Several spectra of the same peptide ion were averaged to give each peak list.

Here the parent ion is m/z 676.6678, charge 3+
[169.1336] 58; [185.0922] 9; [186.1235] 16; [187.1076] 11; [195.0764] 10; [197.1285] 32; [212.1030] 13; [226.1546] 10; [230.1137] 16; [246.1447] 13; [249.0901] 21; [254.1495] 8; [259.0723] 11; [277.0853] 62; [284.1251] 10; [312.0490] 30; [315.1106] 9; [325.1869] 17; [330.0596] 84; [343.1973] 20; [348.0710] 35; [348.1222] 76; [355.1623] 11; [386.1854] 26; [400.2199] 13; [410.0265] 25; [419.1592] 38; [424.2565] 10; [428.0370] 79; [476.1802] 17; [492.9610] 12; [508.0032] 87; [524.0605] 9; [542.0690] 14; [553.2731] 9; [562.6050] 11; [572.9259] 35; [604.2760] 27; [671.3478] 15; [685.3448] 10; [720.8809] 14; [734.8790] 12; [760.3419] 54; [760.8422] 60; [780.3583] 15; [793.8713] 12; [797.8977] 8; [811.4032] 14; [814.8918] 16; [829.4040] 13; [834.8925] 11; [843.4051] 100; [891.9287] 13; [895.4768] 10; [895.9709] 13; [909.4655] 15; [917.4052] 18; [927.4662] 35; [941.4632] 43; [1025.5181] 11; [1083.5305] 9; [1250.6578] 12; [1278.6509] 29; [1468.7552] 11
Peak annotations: 246.1447 -> y2 +VQ, 343.1973 -> y3 +P, 400.2199 -> y4 +G, 277.0853 -> b2 +M[Oxidation]E, 348.1222 -> b3 +A, 419.1592 -> b4 +A, 476.1802 -> b5 +G, 604.2760 -> b6 +K, 917.4052 -> b9 +PTD, 685.3448 -> b13^2, 1468.7552 -> b14 +V, 734.8790 -> b14^2, 814.8918 -> b15^2 +C[Carbamidomethyl], 843.4051 -> b16^2 +G, 891.9287 -> b17^2 +P, 941.4632 -> b18^2 +V, 325.1869 -> y3-H2O, 259.0723 -> b2-H2O, 284.1251 -> b3-CH4SO, 355.1623 -> b4-CH4SO, 834.8925 -> b16-NH3^2, 249.0901 -> a2, 254.1495 -> internal-GPV, 315.1106 -> internal-C[Carbamidomethyl]GP, 424.2565 -> internal-PNLV
Best hit: M[Oxidation]EAAGKPTDKPNLVC[Carbamidomethyl]GPVQ (prob. 0.99)
Mods: oxidation on M1 and carbamidomethylation on C15 | Elemental formula: C85H142N24O29S2 | Calculated monoisotopic mass: 2026.9816 Da | Share of listed intensity explained: 38% | Bonds covered: 12 of 18 | Order not shown by the fragments: M1-E2, P7-D9, K10-L13

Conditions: Taxonomy: Escherichia coli. Fragmentation type: HCD.